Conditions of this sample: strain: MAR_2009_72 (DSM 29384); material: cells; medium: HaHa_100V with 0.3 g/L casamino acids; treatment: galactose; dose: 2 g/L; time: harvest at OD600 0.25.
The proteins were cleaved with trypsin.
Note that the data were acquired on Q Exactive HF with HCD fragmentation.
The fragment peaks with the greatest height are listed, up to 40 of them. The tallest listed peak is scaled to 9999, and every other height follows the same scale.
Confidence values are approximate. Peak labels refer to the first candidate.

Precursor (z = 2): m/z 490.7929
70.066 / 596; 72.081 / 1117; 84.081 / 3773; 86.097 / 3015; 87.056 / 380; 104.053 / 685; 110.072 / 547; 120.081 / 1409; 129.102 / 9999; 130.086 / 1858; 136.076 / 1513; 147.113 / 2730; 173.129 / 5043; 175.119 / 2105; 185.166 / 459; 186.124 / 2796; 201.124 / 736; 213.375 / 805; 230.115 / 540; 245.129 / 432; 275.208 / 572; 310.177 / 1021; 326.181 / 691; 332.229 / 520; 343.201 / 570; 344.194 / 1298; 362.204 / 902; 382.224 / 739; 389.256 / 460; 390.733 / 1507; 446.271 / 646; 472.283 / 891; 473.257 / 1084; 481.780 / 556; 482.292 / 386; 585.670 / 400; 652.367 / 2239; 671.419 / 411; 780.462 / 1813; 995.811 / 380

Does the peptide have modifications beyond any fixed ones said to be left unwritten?
No, none.

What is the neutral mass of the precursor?
Computed: 979.571 Da. Method: (m/z − 1.00728) × 2.

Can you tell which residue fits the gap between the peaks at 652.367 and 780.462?
Gap 128.095: lysine (K), residue mass 128.095.

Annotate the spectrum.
{"147.113": "y1 +K", "310.177": "y2 +Y", "652.367": "y5 +TQL", "780.462": "y6 +K", "390.733": "y6²⁺", "201.124": "b2 +SL", "129.102": "y1-H2O", "130.086": "y1-NH3", "382.224": "y6-NH3²⁺", "173.129": "a2", "230.115": "TQ internal", "343.201": "TQL internal", "84.081": "imm K-NH3", "86.097": "imm L/I", "136.076": "imm Y"}

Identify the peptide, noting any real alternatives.
SLKTQLYK (prob. 95%)

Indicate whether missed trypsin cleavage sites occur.
Cleavage was missed after K3, for a total of 1.

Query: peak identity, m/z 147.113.
m/z 147.113 corresponds to y1, i.e. the last residue (K), charge 1+.